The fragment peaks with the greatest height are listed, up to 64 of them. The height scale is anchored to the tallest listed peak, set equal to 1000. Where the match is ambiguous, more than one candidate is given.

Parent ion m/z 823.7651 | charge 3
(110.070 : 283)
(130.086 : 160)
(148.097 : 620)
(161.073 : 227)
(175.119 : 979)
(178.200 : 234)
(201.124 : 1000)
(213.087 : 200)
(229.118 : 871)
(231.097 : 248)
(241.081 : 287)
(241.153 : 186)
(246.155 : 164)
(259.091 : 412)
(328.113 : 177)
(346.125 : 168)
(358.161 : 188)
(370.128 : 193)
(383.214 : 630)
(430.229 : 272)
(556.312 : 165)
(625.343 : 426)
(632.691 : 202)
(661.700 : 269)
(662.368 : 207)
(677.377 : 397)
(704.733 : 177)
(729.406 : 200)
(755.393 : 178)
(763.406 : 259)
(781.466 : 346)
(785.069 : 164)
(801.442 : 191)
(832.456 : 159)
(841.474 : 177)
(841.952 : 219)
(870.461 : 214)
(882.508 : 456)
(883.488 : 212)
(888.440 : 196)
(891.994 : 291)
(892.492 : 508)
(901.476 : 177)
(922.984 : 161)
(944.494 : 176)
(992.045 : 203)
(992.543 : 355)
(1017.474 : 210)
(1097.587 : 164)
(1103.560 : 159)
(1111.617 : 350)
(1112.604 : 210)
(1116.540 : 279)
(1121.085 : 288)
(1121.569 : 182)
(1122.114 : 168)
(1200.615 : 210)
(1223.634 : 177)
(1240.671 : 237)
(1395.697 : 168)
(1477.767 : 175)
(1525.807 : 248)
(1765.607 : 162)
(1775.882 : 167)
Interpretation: VEEESITK[Dimethyl]GDLETQTK[Dimethyl]LEHAR
ID confidence: 0.90
Mods: dimethylation on K8 and dimethylation on K16
Elemental formula: C105H177N29O39
Precursor mass error: -1.0 ppm
Cleavages seen: 15 of 20
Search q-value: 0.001
Taxon: Mus musculus
Measured neutral mass: 2468.273 Da
Assignments: 175.119 is y1, 246.155 is y2, 383.214 is y3, 625.343 is y5, 781.466 is y6, 882.508 is y7, 1111.617 is y9, 556.312 is y9²⁺, 1240.671 is y10, 677.377 is y11²⁺, 1525.807 is y13, 763.406 is y13²⁺, 841.474 is y14²⁺, 891.994 is y15²⁺, 992.045 is y17²⁺, 1121.085 is y19²⁺, 229.118 is b2, 358.161 is b3, 944.494 is b8, 1116.540 is b10, 922.984 is b16²⁺, 1223.634 is y10-NH3, 832.456 is y14-H2O²⁺, 883.488 is y15-NH3²⁺, 1103.560 is b19-H2O²⁺, 201.124 is a2, 213.087 is ET-H2O internal, 231.097 is ET internal, 241.081 is EE-H2O internal, 259.091 is EE internal, 328.113 is EES-H2O internal, 346.125 is EES internal, 430.229 is TK[Dimethyl]GD internal, 110.070 is H immonium, 892.492 is y15²⁺ isotope, 992.543 is y17²⁺ isotope

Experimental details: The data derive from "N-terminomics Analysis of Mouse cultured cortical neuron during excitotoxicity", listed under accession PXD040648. The biological material was derived from Mus musculus. Sample details: strain: C57BL/6; material: primary cortical neurons (embryonic, 7 days in vitro); medium: neurobasal medium with B27; extract: N-terminal peptide enrichment (TAILS); fraction: fraction 2. Enzymatic digestion was performed using trypsin. MS instrument: LTQ Orbitrap | fragmentation: HCD.